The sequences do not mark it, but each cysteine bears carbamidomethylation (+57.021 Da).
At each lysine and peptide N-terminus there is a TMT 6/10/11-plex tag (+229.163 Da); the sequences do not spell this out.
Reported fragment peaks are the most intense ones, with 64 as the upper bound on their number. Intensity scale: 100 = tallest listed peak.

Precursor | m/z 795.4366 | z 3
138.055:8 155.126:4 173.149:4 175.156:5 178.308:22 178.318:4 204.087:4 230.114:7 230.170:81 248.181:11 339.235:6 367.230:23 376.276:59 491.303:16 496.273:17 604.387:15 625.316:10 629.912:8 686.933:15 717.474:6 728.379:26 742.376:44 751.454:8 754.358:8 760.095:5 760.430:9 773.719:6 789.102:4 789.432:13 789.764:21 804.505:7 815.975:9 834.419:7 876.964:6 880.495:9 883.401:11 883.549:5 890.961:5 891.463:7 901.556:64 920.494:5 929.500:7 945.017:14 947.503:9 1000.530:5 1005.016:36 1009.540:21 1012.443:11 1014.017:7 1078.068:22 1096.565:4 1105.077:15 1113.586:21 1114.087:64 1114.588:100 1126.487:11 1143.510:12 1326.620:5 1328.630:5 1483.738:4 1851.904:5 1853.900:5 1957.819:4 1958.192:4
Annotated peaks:
- y1, 376.28
- y2, 491.30
- y3, 604.39
- y4, 717.47
- y5, 804.51
- y6, 901.56
- y7^2, 629.91
- y8^2, 686.93
- y9^2, 751.45
- y10^2, 815.98
- y11^2, 880.50
- y12^2, 945.02
- y13^2, 1009.54
- b1, 367.23
- b2, 496.27
- b3, 625.32
- b4, 754.36
- b5, 883.40
- b6, 1012.44
- b7, 1126.49
- b8, 1483.74
- b8^2, 742.38
- b10^2, 834.42
- b11^2, 890.96
- b12^2, 947.50
- b13^2, 1005.02
- y6-18, 883.55
- y13-18^2, 1000.53
- a1, 339.24
- parent-18^3, 789.43
- parent-17^3, 789.76
- intact tag, 230.17
- b11^2 13C, 891.46
What it could be:
- HEEEEENKPSLLDK: almost certain, 99%
Calculated mass: 2383.2840 Da
Mass error: +1.7 ppm

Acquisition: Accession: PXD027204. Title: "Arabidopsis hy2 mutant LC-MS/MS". The material is from Arabidopsis thaliana. Sample conditions: strain: Col-4; material: seedlings; genotype: wild type; medium: half-strength Murashige and Skoog, 1% sucrose, agar; fraction: 5. The proteins underwent trypsin digestion. Measured on Orbitrap Fusion Lumos (HCD).